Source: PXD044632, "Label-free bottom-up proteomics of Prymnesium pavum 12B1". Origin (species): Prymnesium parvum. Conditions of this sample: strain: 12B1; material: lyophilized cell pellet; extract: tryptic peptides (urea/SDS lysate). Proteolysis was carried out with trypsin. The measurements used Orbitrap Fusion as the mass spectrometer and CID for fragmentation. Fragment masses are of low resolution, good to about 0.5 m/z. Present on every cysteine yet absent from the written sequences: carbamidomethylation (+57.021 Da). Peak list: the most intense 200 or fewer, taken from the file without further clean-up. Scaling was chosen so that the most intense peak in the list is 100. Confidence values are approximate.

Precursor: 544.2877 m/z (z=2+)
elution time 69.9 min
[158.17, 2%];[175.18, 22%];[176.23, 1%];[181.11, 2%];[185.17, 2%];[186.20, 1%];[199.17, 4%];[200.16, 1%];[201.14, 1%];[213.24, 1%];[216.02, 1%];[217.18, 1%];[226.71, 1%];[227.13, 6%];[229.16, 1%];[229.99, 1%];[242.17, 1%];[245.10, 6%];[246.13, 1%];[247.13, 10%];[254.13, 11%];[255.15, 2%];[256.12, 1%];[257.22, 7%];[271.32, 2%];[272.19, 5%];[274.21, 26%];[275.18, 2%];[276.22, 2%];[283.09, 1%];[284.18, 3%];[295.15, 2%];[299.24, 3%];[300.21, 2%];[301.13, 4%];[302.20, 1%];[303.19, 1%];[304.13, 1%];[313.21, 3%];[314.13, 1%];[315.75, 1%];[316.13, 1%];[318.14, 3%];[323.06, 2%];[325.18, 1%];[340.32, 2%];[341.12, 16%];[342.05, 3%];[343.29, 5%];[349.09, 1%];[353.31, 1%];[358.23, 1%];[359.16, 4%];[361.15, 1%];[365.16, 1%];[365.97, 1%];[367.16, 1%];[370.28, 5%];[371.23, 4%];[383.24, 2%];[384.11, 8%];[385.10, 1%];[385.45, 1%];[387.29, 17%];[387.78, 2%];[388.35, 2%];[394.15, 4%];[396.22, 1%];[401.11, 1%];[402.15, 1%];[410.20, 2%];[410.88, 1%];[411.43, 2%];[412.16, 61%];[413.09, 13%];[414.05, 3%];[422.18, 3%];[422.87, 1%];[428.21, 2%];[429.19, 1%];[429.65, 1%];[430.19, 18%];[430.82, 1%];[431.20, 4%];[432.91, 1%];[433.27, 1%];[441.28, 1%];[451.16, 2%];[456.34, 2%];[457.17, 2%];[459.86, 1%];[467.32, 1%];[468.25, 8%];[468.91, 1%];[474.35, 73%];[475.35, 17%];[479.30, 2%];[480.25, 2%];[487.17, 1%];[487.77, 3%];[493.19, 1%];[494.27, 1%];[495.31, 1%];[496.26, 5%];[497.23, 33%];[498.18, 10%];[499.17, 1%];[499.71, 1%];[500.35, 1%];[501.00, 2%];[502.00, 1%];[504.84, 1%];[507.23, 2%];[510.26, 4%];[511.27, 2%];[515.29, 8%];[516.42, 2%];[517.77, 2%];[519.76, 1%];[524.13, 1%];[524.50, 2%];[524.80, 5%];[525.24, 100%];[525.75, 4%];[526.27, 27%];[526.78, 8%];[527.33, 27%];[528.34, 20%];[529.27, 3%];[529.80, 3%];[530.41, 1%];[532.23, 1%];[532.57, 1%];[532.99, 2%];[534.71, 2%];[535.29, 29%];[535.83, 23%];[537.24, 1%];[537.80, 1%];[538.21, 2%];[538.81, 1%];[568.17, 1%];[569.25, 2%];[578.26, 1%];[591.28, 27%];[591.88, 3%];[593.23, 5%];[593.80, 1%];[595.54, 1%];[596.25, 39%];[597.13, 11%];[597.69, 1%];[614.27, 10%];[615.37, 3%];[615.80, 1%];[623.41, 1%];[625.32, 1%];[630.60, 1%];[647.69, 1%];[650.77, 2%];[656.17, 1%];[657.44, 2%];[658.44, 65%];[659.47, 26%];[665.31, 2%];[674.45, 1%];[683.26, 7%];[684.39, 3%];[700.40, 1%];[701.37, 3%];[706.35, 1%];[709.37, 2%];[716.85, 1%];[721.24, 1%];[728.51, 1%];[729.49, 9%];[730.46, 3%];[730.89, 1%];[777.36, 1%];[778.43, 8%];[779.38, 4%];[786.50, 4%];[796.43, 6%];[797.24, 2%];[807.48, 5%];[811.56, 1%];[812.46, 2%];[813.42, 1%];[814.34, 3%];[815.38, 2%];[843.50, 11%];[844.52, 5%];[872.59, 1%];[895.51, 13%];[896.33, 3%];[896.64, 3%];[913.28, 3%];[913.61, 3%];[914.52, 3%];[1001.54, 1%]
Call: EDGGAIASLVR, high
Chemical formula: C45H78N14O17
Calculated mass: 1086.5669 Da
Precursor mass error: -5.6 ppm
Matched intensity: 61%
Source protein: NADH dehydrogenase subunit 11 (AB1Y20_017134, A0AB34ICG3)
Location: 507-517
Species: Prymnesium parvum
Order not fixed by the main ion series: E1-D2, I6-A7
What each peak is:
y1 175.18
b2-H2O 227.13
b2 245.10
y2-NH3 257.22
y2 274.21
b3-H2O 284.18
b4-H2O 341.12
b4 359.16
y3-NH3 370.28
y3 387.29
b5-H2O 412.16
b5-H2O+i 413.09
b5 430.19
y4 474.35
y4+i 475.35
a6 515.29
b6-H2O 525.24
y5-H2O 527.33
p-H2O(2+) 535.29
b7-H2O 596.25
b7-H2O+i 597.13
b7 614.27
b7+i 615.37
y6 658.44
y6+i 659.47
b8-H2O 683.26
b8-H2O+i 684.39
b8 701.37
y7 729.49
y7+i 730.46
y8 786.50
b9-H2O 796.43
b9-H2O+i 797.24
b9 814.34
b9+i 815.38
y9 843.50
y9+i 844.52
b10-H2O 895.51
b10-H2O+i 896.33
b10 913.61